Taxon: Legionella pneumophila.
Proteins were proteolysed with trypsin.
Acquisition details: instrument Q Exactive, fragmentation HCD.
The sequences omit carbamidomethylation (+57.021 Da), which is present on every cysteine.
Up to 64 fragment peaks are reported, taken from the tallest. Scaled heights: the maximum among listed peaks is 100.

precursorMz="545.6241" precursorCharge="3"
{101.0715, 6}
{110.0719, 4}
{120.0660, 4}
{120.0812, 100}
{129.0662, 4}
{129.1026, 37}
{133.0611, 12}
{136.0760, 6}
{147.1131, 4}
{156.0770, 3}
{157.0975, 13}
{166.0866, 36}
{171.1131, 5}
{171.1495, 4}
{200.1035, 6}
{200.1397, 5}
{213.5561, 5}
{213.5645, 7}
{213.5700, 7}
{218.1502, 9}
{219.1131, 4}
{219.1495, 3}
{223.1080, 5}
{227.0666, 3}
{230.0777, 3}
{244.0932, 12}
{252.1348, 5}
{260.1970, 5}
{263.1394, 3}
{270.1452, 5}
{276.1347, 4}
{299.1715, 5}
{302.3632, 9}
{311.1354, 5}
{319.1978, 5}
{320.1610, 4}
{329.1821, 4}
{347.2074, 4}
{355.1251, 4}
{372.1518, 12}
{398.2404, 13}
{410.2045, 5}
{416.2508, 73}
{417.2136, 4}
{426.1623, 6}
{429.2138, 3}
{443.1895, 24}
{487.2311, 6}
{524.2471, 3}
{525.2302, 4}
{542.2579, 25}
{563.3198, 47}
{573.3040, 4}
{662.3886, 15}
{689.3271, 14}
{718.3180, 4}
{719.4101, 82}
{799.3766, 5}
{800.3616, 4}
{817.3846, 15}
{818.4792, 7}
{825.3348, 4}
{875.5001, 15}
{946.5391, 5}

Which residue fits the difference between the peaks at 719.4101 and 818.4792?
The step is 99.0691; valine (V) has residue mass 99.0684 and matches it.

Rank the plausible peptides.
DQQAVFAGVGVFPTAK, probability 0.99

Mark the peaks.
147.1131 is y(1), 218.1502 is y(2), 319.1978 is y(3), 416.2508 is y(4), 563.3198 is y(5), 662.3886 is y(6), 719.4101 is y(7), 818.4792 is y(8), 875.5001 is y(9), 946.5391 is y(10), 244.0932 is b(2), 372.1518 is b(3), 443.1895 is b(4), 542.2579 is b(5), 689.3271 is b(6), 817.3846 is b(8), 129.1026 is y(1)-H2O, 200.1397 is y(2)-H2O, 398.2404 is y(4)-H2O, 227.0666 is b(2)-NH3, 355.1251 is b(3)-NH3, 426.1623 is b(4)-NH3, 524.2471 is b(5)-H2O, 525.2302 is b(5)-NH3, 799.3766 is b(8)-H2O, 800.3616 is b(8)-NH3, 129.0662 is AG internal, 157.0975 is GV internal, 171.1131 is AV internal, 200.1035 is QA internal, 219.1131 is FA internal, 252.1348 is PTA-H2O internal, 270.1452 is PTA internal, 276.1347 is FAG internal, 299.1715 is QAV internal, 417.2136 is FPTA internal, 101.0715 is immonium Q, 120.0812 is immonium F